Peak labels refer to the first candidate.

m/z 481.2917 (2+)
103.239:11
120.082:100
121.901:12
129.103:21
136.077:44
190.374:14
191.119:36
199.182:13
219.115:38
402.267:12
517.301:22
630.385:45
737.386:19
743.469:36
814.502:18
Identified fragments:
630.385	y6
743.469	y7
814.502	y8
219.115	b2
129.103	y1-H2O
191.119	a2
120.082	imm. F
Putative peptide: FALAELGIK [0.90]
Calculated monoisotopic mass: 960.5644 Da
Explained intensity: 67%
Protein: CRISPR-associated protein Csh1 (SAMN02745219_01441, A0A1M6FEZ0)
Location: 169-177
Residues whose order the peaks leave open: A4-K9

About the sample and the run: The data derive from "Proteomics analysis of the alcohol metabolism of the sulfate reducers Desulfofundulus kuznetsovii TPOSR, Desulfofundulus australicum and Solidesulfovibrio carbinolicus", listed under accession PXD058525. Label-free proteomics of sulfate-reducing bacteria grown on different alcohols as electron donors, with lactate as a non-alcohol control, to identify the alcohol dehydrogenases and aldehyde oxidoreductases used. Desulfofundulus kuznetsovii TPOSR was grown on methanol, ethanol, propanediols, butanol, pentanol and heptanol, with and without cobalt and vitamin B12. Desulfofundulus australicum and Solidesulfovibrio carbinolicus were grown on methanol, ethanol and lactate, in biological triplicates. Conditions of this sample: material: cells; genotype: wild type; treatment: electron donor: ethanol; dose: 20 mM; medium: sulfate basal medium with cobalt and vitamin B12; time: mid-exponential phase. Protease used: trypsin. Peptides were fragmented with HCD and the spectra were recorded on Orbitrap Exploris 480.